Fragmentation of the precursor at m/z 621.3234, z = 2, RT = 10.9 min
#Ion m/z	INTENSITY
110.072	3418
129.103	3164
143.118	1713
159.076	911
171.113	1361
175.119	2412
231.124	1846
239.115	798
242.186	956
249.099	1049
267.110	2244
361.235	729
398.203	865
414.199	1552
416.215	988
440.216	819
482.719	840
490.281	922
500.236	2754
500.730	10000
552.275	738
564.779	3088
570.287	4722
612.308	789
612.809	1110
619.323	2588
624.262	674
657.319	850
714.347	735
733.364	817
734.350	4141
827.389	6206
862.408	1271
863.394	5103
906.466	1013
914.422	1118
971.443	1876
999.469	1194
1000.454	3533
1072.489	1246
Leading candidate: LKHEN[Deamidated]EMALR
P(correct): 0.99
Mods: deamidation on N5
Chemical formula: C52H88N16O17S
Explained intensity: 51%
Order taken from the database: M7-L9
Peak identities:
175.119 → y1
490.281 → y4
619.323 → y5
734.350 → y6
863.394 → y7
1000.454 → y8
500.730 → y8 2+
564.779 → y9 2+
242.186 → b2
361.235 → b3-H2O
612.809 → precursor-NH3 2+
239.115 → HE-CO internal
249.099 → HE-H2O internal
267.110 → HE internal
110.072 → immonium H

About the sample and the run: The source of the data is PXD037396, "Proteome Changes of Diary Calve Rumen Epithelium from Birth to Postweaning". Biological source: Bos taurus. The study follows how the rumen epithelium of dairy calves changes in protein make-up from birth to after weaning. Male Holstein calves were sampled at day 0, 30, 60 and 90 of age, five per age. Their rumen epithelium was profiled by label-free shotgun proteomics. Experimental condition: strain: Holstein; material: rumen epithelium. Protease used: trypsin. The mass spectrometer used was Q Exactive HF, with HCD as the fragmentation method.